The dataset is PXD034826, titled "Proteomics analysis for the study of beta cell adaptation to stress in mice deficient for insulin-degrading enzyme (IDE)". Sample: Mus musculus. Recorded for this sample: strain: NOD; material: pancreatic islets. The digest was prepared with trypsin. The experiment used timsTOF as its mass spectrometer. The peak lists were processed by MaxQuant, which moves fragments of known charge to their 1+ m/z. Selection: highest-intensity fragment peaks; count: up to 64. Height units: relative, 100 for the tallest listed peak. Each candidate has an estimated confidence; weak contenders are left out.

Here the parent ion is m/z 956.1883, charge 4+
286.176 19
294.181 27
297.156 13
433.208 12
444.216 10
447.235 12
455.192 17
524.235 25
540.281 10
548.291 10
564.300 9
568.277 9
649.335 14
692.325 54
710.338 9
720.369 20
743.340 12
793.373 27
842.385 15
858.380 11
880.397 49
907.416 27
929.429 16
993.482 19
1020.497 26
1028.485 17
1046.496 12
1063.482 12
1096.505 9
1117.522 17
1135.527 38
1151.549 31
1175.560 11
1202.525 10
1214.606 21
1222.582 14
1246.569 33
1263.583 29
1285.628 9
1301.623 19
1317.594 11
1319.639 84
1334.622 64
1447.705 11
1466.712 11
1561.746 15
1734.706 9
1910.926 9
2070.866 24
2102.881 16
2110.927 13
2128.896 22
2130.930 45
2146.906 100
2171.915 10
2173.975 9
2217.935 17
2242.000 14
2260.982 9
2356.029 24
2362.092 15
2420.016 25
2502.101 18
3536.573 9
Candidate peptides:
1. LATPAQFSETVSAVC(+57.02)LPTVDDDFPAGTLC(+57.02)ATTGWGK and a calcium ion in place of two protons (+37.947 Da), position not fixed by the fragments (40%)
2. another sequence or form (60%)
Measured neutral mass: 3820.724 Da
Marked peaks:
286.176,b3
297.156,int(PAQ)
447.235,y4
649.335,y6
720.369,y7
880.397,y8
993.482,y9
1151.549,y11
1214.606,b12-H2O
1222.582,y12
1301.623,y13-H2O
1319.639,y13
1466.712,y14
1734.706,y16
2128.896,y20-H2O
2146.906,y20
2356.029,b22
2420.016,y22
3536.573,y33